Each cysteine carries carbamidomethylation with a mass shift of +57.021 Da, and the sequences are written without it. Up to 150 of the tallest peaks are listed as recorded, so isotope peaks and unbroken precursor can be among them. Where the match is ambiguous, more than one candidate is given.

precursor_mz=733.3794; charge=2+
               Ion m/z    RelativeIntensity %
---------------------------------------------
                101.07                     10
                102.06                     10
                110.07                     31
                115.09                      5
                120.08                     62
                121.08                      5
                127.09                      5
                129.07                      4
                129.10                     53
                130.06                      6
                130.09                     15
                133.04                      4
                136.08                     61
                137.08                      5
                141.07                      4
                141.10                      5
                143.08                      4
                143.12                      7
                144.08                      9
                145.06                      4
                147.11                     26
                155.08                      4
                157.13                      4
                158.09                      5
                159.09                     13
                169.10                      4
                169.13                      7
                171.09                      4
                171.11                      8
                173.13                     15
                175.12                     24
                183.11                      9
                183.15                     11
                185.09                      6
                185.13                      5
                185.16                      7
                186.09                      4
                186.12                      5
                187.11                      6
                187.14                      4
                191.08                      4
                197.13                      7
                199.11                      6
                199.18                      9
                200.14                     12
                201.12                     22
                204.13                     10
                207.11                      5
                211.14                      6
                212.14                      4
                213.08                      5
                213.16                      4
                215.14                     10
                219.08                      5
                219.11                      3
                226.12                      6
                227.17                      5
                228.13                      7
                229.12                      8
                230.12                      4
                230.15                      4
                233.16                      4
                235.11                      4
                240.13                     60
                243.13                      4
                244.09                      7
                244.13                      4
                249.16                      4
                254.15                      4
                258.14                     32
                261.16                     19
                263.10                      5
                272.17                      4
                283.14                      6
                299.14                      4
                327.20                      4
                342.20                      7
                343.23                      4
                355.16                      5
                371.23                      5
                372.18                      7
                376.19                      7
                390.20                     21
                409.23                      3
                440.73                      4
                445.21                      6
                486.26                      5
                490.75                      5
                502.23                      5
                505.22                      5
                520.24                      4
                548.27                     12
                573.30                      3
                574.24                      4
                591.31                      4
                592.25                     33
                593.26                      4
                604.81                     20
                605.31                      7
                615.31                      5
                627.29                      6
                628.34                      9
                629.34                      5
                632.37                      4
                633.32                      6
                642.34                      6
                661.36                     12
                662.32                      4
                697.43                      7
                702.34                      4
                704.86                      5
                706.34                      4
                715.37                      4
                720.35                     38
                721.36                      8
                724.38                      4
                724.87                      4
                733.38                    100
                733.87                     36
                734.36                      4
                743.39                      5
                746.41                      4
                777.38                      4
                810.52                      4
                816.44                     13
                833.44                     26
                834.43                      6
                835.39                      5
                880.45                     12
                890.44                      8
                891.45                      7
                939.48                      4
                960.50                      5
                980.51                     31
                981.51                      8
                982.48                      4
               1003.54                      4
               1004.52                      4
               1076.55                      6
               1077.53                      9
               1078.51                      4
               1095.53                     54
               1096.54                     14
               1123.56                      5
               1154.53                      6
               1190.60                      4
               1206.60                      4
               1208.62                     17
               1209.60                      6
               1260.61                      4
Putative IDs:
  GSLLDFLKSDEGGK (confidence 0.99)
Modifications: none
Formula: C64H104N16O23
Calculated monoisotopic mass: 1464.7460 Da
Error: -1.2 ppm
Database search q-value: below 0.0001
From protein: Tyrosine-protein kinase Lyn (Lyn, P25911)
Precursor neutral mass: 1464.744 Da
Ions assigned: 733.38 = parent++; 120.08 = imm F; 240.13 = b3-H2O; 1095.53 = y10; 129.10 = y1-H2O; 720.35 = y7; 592.25 = y6; 258.14 = b3; 980.51 = y9; 833.44 = y8; 147.11 = y1; 201.12 = SL internal; 390.20 = y4; 604.81 = y11++; 261.16 = y3; 1208.62 = y11; 173.13 = SL-CO internal; 130.09 = y1-NH3; 1096.54 = y10 iso1; 661.36 = y12++; 548.27 = y10++; 204.13 = y2; 102.06 = imm E; 183.11 = SL-H2O internal; 199.18 = LL-CO internal; 1077.53 = y10-H2O; 981.51 = y9 iso1; 229.12 = LD internal; 721.36 = y7 iso1; 605.31 = y11++ iso1; 342.20 = LLD internal; 376.19 = LDF internal; 244.09 = EGG internal; 372.18 = y4-H2O; 633.32 = b6; 187.11 = y2-NH3; 1076.55 = b10; 227.17 = LL internal; 490.75 = y9++; 505.22 = y5; 121.08 = imm F iso1; 704.86 = y13++; 186.12 = y2-H2O; 486.26 = b5; 263.10 = DF internal; 615.31 = b6-H2O; 371.23 = b4; 145.06 = b2; 724.38 = parent-H2O++; 593.26 = y6 iso1; 574.24 = y6-H2O; 244.13 = y3-NH3; 1078.51 = y10-NH3; 230.15 = a3; 235.11 = DF-CO internal; 724.87 = parent-NH3++; 702.34 = y7-H2O; 343.23 = a4; 1190.60 = y11-H2O; 746.41 = b7

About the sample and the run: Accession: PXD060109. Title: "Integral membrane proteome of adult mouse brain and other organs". Taxon: Mus musculus. Sample conditions: genotype: wild type; material: lung; extract: integral membrane fraction (carbonate-extracted); time: adult. Proteins were cut into peptides with trypsin.